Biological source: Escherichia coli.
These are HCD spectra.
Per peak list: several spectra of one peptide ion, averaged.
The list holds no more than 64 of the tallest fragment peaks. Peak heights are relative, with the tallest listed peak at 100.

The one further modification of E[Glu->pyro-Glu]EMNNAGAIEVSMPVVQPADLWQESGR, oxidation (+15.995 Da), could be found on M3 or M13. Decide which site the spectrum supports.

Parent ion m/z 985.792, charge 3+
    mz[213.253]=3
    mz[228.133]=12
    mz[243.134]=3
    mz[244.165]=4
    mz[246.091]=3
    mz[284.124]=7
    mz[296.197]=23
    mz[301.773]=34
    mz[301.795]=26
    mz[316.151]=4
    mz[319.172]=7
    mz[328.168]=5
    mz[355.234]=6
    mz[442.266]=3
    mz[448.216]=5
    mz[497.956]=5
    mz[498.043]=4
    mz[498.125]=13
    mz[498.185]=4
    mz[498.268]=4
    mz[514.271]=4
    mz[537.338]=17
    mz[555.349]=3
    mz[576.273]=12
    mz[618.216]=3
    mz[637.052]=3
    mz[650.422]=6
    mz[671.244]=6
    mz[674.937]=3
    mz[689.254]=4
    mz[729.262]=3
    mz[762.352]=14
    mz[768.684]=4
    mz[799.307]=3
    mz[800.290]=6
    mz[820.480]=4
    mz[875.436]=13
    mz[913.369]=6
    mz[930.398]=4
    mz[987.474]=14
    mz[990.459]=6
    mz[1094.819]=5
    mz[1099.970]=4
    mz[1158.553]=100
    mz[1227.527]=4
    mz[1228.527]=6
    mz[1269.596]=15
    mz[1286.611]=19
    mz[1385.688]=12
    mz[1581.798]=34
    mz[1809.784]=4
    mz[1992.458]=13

It is M13, and not M3, that fits b6+ at 671.244, b8+ at 799.307 and b12+ at 1227.527. The modification is assigned to M13: E[Glu->pyro-Glu]EMNNAGAIEVSM[Oxidation]PVVQPADLWQESGR.

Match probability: 99%
Peak assignments: 228.13 -> int. VQ | 243.13 -> int. IE | 246.09 -> int. MN | 284.12 -> int. PAD | 296.20 -> int. PVV | 316.15 -> int. EVS | 319.17 -> y3+ | 448.22 -> y4+ | 576.27 -> y5+ | 671.24 -> b6+ | 762.35 -> y6+ | 799.31 -> b8+ | 875.44 -> y7+ | 990.46 -> y8+ | 1158.55 -> y10+ | 1227.53 -> b12+ | 1228.53 -> b12+ isotope | 1269.60 -> y11-NH3+ | 1286.61 -> y11+ | 1385.69 -> y12+ | 1581.80 -> y14+